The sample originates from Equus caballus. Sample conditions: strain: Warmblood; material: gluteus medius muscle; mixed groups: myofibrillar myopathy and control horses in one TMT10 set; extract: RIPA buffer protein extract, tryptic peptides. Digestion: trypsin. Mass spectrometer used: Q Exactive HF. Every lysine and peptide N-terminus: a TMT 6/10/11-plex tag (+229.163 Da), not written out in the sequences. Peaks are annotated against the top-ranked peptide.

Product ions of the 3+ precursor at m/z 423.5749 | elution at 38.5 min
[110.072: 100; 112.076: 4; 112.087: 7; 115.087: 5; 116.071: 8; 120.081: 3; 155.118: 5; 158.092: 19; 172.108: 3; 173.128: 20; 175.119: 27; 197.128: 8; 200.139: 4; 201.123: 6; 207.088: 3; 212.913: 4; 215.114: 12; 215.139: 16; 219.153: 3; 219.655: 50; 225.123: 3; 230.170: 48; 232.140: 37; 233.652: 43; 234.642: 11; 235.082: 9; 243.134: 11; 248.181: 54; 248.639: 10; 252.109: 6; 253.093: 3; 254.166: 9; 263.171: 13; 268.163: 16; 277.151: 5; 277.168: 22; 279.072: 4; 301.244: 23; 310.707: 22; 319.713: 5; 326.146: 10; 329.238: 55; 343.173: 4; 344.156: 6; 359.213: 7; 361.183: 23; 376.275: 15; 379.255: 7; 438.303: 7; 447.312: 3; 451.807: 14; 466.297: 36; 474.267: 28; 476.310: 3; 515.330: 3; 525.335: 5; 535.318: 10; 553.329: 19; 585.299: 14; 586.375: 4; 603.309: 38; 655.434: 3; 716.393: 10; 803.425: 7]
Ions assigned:
y1 +R 175.12
y2 +G 232.14
y3 +E 361.18
y4 +I 474.27
y5 +E 603.31
y6 +L 716.39
y7 +S 803.43
b1 +V 329.24
b2 +H 466.30
b2^2 233.65
b3 +S 553.33
b3^2 277.17
y1-17 158.09
y2-17 215.11
y3-18 343.17
y3-17 344.16
y5-18 585.30
b3-18 535.32
b3-18^2 268.16
a1 301.24
a2 438.30
a3 525.34
int. SL-28 173.13
int. SL 201.12
int. LE-28 215.14
int. LE-18 225.12
int. LE 243.13
H immonium 110.07
R-17 immonium 112.09
cleaved tag 230.17
Suggested sequence: VHSLEIEGR [0.99]
PTMs: only the fixed ones
Monoisotopic mass: 1267.7087 Da
Precursor mass error: -4.6 ppm
Explained intensity: 68%
Bond coverage: 8 of 8
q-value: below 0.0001
Taxon: Equus caballus
Order taken from the database: none